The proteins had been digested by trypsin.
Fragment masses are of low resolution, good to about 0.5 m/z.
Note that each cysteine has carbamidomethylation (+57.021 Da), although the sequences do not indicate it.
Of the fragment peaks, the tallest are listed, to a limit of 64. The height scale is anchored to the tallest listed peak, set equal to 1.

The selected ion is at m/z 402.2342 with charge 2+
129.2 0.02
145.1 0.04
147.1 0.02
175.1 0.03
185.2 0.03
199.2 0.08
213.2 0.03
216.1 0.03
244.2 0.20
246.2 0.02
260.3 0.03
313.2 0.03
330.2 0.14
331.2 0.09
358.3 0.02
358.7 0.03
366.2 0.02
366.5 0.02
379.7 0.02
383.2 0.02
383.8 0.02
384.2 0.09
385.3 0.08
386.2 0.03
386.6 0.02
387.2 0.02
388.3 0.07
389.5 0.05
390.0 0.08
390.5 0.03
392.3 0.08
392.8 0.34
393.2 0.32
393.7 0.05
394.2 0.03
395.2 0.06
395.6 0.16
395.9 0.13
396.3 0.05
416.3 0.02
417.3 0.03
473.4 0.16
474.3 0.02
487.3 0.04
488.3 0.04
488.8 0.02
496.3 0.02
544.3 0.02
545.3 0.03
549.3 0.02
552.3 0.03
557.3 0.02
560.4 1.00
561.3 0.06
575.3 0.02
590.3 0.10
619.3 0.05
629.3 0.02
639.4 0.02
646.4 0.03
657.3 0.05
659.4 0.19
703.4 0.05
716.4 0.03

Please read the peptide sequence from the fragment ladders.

In neutral form, the 2+ precursor at m/z 402.2342 has a mass of 802.454 Da.

The y-ion series, read from the C-terminus, with a start of 19.018 (water plus a proton):
y1 147.1: +128.1 = K/Q
y2 260.3: +113.2 = L/I
y(n) 473.4: +213.1 = a mass that would fit G + R, or N + V
y(n) 560.4: +87.0 = S
y(n) 659.4: +99.0 = V
y(n) 716.4: +57.0 = G
Last y -> MH+ (whole peptide): 87.1 = S

Beginning at a proton (1.007), read the b ions from the N-terminus:
b2 145.1: +144.1 = a mass that would fit G + S
b3 244.2: +99.1 = V
b(n) 544.3: +300.1 = a mass that would fit H + Y, or N + W
b(n) 657.3: +113.0 = L/I
Subtracting water and the last b ion from MH+: 128.2 = K/Q

Sequence with mass gaps: SGVS<213.1>L(K/Q). Each L may be isoleucine.

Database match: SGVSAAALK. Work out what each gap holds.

213.1 Da is AAA, whose residues add up to 213.111.
Peptide mass: 802.455 Da (calculated).

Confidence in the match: 99%
Matched peaks:
y1-H2O	129.2
b2	145.1
y1	147.1
a3	216.1
b3	244.2
y2	260.3
y7(2+)	330.2
b4 or y3	331.2
b5-H2O	384.2
precursor-H2O(2+)	392.8
y5	473.4
y5 iso1	474.3
b7	544.3
y6	560.4
y6 iso1	561.3
b8-H2O	639.4
b8	657.3
y7	659.4
y8	716.4